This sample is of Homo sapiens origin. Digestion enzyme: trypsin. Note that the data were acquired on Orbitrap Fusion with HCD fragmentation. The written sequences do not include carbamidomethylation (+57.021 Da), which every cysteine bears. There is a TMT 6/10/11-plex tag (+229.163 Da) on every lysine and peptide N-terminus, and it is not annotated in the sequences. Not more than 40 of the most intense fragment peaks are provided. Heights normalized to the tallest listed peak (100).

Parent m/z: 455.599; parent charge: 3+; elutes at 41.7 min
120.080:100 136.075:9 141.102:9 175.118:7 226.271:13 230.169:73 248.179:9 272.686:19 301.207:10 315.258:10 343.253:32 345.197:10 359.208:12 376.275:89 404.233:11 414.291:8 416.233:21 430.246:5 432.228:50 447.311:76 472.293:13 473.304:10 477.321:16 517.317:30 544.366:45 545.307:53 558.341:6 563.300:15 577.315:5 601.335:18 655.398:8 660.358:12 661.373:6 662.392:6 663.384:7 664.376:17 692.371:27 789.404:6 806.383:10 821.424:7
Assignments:
- 376.275: y1
- 447.311: y2
- 544.366: y3
- 272.686: y3²⁺
- 345.197: b1
- 432.228: b2
- 545.307: b3
- 692.371: b4
- 821.424: b5
- 655.398: y4-H2O
- 404.233: a2
- 517.317: a3
- 120.080: immonium F
- 230.169: intact tag
Match: DSIFEPAK
Confidence: 99%
Modifications: only the fixed ones
Elemental formula: C57[13C]8H103N11[15N]2O18
Calculated monoisotopic mass: 1363.7753 Da
Matched intensity: 67%
Backbone bonds with an ion: 7 of 7
Protein's organism: Homo sapiens